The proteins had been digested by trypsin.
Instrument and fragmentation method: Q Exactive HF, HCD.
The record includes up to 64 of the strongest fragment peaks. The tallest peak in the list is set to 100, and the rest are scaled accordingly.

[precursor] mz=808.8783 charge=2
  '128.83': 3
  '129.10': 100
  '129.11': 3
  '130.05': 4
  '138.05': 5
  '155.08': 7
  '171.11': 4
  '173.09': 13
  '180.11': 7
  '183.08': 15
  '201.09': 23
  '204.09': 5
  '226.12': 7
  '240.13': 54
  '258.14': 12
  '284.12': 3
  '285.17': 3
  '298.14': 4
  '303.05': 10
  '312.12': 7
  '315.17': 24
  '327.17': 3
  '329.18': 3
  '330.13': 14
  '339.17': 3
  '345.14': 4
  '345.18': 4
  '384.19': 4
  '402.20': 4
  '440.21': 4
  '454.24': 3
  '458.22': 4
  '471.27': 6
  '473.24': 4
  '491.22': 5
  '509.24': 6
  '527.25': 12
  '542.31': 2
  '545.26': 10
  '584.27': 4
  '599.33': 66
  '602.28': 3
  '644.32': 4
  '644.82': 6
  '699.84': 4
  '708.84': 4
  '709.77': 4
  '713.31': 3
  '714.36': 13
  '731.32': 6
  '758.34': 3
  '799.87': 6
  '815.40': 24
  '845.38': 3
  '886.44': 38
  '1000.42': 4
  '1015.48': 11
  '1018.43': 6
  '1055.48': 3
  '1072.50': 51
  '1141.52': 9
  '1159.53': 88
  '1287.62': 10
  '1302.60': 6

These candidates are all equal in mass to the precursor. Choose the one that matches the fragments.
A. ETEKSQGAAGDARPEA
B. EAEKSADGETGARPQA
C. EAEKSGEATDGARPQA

C fits best. b and y ions matched to peaks: 1 for A, 17 for B and 21 for C.

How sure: firm, 99%
Ions assigned:
* 315.17 = y3+
* 471.27 = y4+
* 542.31 = y5+
* 599.33 = y6+
* 714.36 = y7+
* 815.40 = y8+
* 886.44 = y9+
* 1015.48 = y10+
* 1072.50 = y11+
* 1159.53 = y12+
* 1287.62 = y13+
* 644.32 = y13++
* 708.84 = y14++
* 201.09 = b2+
* 330.13 = b3+
* 458.22 = b4+
* 545.26 = b5+
* 602.28 = b6+
* 731.32 = b7+
* 1018.43 = b10+
* 1302.60 = b13+
* 298.14 = y3-NH3+
* 454.24 = y4-NH3+
* 1055.48 = y11-NH3+
* 1141.52 = y12-H2O+
* 699.84 = y14-H2O++
* 183.08 = b2-H2O+
* 312.12 = b3-H2O+
* 440.21 = b4-H2O+
* 527.25 = b5-H2O+
* 584.27 = b6-H2O+
* 713.31 = b7-H2O+
* 1000.42 = b10-H2O+
* 173.09 = a2+
* 799.87 = precursor-H2O++
* 226.12 = int(PQ)
* 240.13 = int(EK-H2O)
* 258.14 = int(EK)
* 285.17 = int(GAR)
* 327.17 = int(EKS-H2O)
* 329.18 = int(AEK)
* 345.14 = int(SGEA)
* 345.18 = int(EKS)
* 402.20 = int(EKSG)
* 644.82 = y13++ 13C